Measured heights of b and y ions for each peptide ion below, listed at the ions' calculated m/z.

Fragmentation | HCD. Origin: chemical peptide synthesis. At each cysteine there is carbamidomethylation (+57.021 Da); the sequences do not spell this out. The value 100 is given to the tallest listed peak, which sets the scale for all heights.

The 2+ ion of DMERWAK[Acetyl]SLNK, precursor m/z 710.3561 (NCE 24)
147.1128 25 y1
261.1557 52 y2
374.2398 7 y3
461.2718 22 y4
522.8011 6 y8++
532.2184 6 b4
631.3774 9 y5
652.8427 100 y10++
789.3348 22 b6
959.4404 46 b7
1046.4724 23 b8
1159.5564 71 b9
1273.5994 40 b10

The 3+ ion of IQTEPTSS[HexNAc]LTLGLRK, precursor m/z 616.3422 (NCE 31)
242.1499 100 b2
303.2139 6 y2
343.1976 21 b3
416.2980 1 y3
472.2402 17 b4
473.3195 14 y4
586.4035 11 y5
687.4512 10 y6
688.3932 18 y11++
752.9145 2 y12++
800.5353 5 y7
803.4384 17 y13++
867.4677 1 y14++
1090.6466 1 y8
1375.7792 2 y11

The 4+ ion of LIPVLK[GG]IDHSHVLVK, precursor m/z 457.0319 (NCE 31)
147.1128 30 y1
227.1754 29 b2
246.1812 19 y2
273.8327 1 y7+++
298.2000 1 y5++
341.7159 3 y6++
359.2653 11 y3
410.2454 14 y7++
458.3337 6 y4
467.7589 7 y8++
468.2770 12 y11+++
501.2998 6 y12+++
524.3009 9 y9++
533.6508 100 y13+++
595.3926 6 y5
645.3699 28 y10++
682.4246 9 y6
701.9119 72 y11++
751.4461 27 y12++
819.4835 5 y7
934.5105 6 y8
1047.5946 5 y9

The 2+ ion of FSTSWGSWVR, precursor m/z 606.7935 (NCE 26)
175.1190 11 y1
235.1077 33 b2
274.1874 6 y2
336.1554 2 b3
395.7034 11 y6++
423.1874 3 b4
439.2194 3 y7++
460.2667 7 y3
489.7432 14 y8++
547.2987 11 y4
604.3202 100 y5
609.2667 2 b5
790.3995 75 y6
877.4315 64 y7
978.4792 66 y8
1065.5112 32 y9

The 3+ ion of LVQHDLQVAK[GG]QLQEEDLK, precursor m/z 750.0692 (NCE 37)
147.1128 66 y1
213.1598 17 b2
260.1969 76 y2
297.1557 7 b5++
341.2183 17 b3
375.2238 30 y3
417.7271 7 b7++
467.2613 6 b8++
478.2773 15 b4
504.2664 35 y4
593.3042 95 b5
633.3090 41 y5
706.3882 73 b6
761.3676 43 y6
834.4468 100 b7
874.4517 76 y7
933.5153 55 b8
1002.5102 34 y8
1004.5524 40 b9
1244.6481 13 y9
1315.6852 14 y10
1414.7537 7 y11

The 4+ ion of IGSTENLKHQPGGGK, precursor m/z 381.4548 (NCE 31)
147.1128 7 y1
171.1128 8 b2
204.1343 10 y2
208.1186 13 y5++
261.1557 10 y3
318.1772 19 y4
340.6774 10 y7++
404.7249 14 y8++
415.2299 100 y5
422.5581 8 y12+++
451.5688 10 y13+++
461.2669 14 y9++
518.2883 32 y10++
543.2885 8 y6
582.8096 37 y11++
633.3335 42 y12++
680.3475 27 y7
705.3602 6 y14++
808.4424 9 y8

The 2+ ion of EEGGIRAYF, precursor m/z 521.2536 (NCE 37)
166.0863 50 y1
259.0925 5 b2
329.1496 6 y2
556.2878 25 y4
642.3206 3 b6
669.3719 8 y5
713.3577 2 b7
726.3933 15 y6
783.4148 100 y7
876.4210 3 b8
912.4574 9 y8

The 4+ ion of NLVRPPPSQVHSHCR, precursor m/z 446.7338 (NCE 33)
175.1190 26 y1
228.1343 11 b2
242.1555 3 b4++
280.1239 9 y4++
290.6819 5 b5++
335.1496 14 y2
348.6534 44 y5++
398.1876 10 y6++
402.1928 10 y10+++
434.5438 15 y11+++
462.2169 5 y7++
472.2085 23 y3
483.3038 4 b4
486.5775 29 y12+++
505.7329 45 y8++
519.6003 100 y13+++
554.2593 86 y9++
557.2950 30 y14+++
559.2405 94 y4
602.7856 49 y10++
651.3120 26 y11++
696.2994 76 y5
795.3679 24 y6
861.4941 14 b8
923.4265 6 y7
1010.4585 5 y8
1107.5112 6 y9